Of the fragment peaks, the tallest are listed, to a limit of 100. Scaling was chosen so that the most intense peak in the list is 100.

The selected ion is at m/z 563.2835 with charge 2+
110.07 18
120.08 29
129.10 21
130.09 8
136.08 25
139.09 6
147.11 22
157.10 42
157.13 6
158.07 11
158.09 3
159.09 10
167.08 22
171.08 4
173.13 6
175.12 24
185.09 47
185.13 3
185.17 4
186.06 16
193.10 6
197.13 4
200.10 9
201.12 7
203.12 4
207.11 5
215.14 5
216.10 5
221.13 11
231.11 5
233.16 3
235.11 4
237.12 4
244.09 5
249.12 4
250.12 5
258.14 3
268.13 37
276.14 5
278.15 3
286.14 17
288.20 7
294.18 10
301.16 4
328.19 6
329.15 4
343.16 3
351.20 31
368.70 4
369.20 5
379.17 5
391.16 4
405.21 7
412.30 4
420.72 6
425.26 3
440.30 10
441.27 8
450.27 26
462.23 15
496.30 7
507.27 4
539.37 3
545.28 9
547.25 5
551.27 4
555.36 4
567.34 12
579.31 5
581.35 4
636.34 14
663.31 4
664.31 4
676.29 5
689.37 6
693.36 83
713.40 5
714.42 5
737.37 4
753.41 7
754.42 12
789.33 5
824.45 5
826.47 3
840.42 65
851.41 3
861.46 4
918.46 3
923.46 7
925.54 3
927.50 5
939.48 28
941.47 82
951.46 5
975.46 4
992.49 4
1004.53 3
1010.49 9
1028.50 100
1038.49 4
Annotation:
* 1028.50 = y10+
* 693.36 = y7+
* 941.47 = y9+
* 840.42 = y8+
* 185.09 = b2+
* 157.10 = a2+
* 268.13 = b3-H2O+
* 351.20 = y3+
* 120.08 = Imm-F
* 450.27 = y4+
* 147.11 = y1+
* 167.08 = b2-H2O+
* 129.10 = y1-H2O+
* 286.14 = b3+
* 462.23 = y9-H2O++
* 636.34 = y6+
* 221.13 = int(TF-CO)
* 294.18 = y2+
* 1010.49 = y10-H2O+
* 130.09 = y1-NH3+
* 923.46 = y9-H2O+
* 420.72 = y8++
* 231.11 = int(TF-H2O)
* 579.31 = y5+
* 676.29 = b7+
* 244.09 = int(GGE)
* 547.25 = b6+
* 391.16 = int(FGGE)
* 249.12 = int(TF)
* 258.14 = a3+
* 343.16 = int(GGEV)
Suggested sequence: PSTFGGEVGFK
Estimated confidence: 0.99
Formula: C52H76N12O16; Calculated monoisotopic mass: 1124.5502 Da; Precursor mass error: +2.0 ppm; Share of listed intensity explained: 63%; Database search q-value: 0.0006; Organism: Mus musculus; Residues the ladder does not order: none

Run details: The sample under study is from Mus musculus. Sample conditions: strain: Min6; material: pancreatic beta cell line cells; treatment: anti-Flag pull-down; extract: Flag immunoprecipitation eluate. Proteolytic enzyme: trypsin. Recorded with HCD fragmentation (instrument: Orbitrap Fusion Lumos).